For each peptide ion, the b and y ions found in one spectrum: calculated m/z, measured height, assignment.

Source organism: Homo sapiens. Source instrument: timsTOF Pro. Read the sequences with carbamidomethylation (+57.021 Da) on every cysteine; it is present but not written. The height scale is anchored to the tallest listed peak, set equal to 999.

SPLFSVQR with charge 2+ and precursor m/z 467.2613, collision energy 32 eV
303.18 500 y(2)
402.25 396 y(3)
489.28 960 y(4)
636.35 999 y(5)
749.43 940 y(6)
846.48 389 y(7)

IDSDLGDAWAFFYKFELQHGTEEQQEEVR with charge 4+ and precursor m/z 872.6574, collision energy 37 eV
316.15 532 b(3)
403.23 999 y(3)
431.18 830 b(4)
544.26 709 b(5)
601.28 548 b(6)
660.33 475 y(5)
788.39 919 y(6)
973.43 193 b(9)
993.98 475 y(16)²⁺
1046.47 330 y(8)
1075.51 596 y(17)²⁺
1147.52 870 y(9)
1149.05 781 y(18)²⁺
1258.10 902 y(20)²⁺
1351.14 201 y(21)²⁺

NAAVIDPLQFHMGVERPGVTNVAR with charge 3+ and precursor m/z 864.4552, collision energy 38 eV
257.12 723 b(3)
356.19 365 b(4)
469.28 538 b(5)
549.80 704 y(10)²⁺
584.30 275 b(6)
693.37 602 y(13)²⁺
747.38 666 b(14)²⁺
761.90 679 y(14)²⁺
899.46 448 y(16)²⁺
1004.53 544 y(18)²⁺
1062.04 128 y(19)²⁺
1118.59 999 y(20)²⁺
1203.64 391 y(22)²⁺

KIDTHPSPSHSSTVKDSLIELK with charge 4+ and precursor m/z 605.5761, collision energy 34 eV
357.21 693 b(3)
389.24 576 y(3)
458.26 999 b(4)
595.32 387 b(5)
702.44 495 y(6)
772.42 729 y(14)²⁺
801.92 774 b(15)²⁺
817.47 441 y(7)
945.56 486 y(8)
963.49 369 b(9)

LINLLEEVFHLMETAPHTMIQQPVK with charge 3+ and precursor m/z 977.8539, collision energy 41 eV
341.22 481 b(3)
454.30 751 b(4)
541.29 556 y(9)²⁺
567.39 556 b(5)
589.82 458 y(10)²⁺
675.86 541 y(12)²⁺
696.43 315 b(6)
712.44 353 y(6)
805.91 488 y(14)²⁺
843.48 173 y(7)
862.45 999 y(15)²⁺
930.98 421 y(16)²⁺
944.52 173 y(8)
1004.51 488 y(17)²⁺
1054.05 841 y(18)²⁺
1118.57 143 y(19)²⁺
1178.64 593 y(10)
1183.09 158 y(20)²⁺
1239.63 398 y(21)²⁺
1296.17 376 y(22)²⁺
1353.19 721 y(23)²⁺

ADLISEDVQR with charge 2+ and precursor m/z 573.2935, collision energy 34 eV
300.16 556 b(3)
402.25 350 y(3)
413.24 412 b(4)
517.27 309 y(4)
629.31 422 b(6)
646.32 283 y(5)
733.35 999 y(6)
846.43 288 y(7)

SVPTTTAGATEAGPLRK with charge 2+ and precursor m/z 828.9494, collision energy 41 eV
303.21 719 y(2)
513.35 999 y(4)
641.41 786 y(6)
770.45 763 y(7)
871.50 775 y(8)
942.54 550 y(9)
999.56 864 y(10)
1070.60 528 y(11)
1171.64 595 y(12)
1272.69 819 y(13)
1470.79 460 y(15)

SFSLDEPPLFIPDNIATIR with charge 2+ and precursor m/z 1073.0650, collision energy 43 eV
550.25 891 b(5)
573.37 391 y(5)
679.29 864 b(6)
687.41 985 y(6)
776.35 999 b(7)
802.44 823 y(7)
899.49 500 y(8)
986.48 149 b(9)
1012.58 472 y(9)
1133.55 783 b(10)
1246.64 540 b(11)
1369.78 918 y(12)
1466.84 419 y(13)

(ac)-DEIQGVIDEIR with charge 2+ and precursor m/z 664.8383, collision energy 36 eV
400.17 398 b(3)
532.27 999 y(4)
585.25 274 b(5)
645.36 879 y(5)
684.32 553 b(6)
744.43 796 y(6)
797.40 314 b(7)
929.51 610 y(8)

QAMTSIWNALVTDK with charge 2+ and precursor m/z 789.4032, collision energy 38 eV
331.14 655 b(3)
363.19 999 y(3)
432.19 752 b(4)
462.26 408 y(4)
575.34 784 y(5)
646.38 677 y(6)
760.42 719 y(7)
818.39 644 b(7)
946.50 892 y(8)
1059.58 978 y(9)
1146.62 376 y(10)
1215.62 290 b(11)
1247.66 548 y(11)
1378.70 913 y(12)

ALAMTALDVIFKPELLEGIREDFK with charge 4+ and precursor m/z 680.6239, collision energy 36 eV
256.17 595 b(3)
694.35 587 y(5)
723.39 625 y(12)²⁺
787.43 816 y(13)²⁺
860.97 770 y(14)²⁺
967.04 572 y(16)²⁺
993.50 557 y(8)
1024.56 999 y(17)²⁺
1081.10 755 y(18)²⁺
1106.58 168 y(9)
1445.76 84 y(12)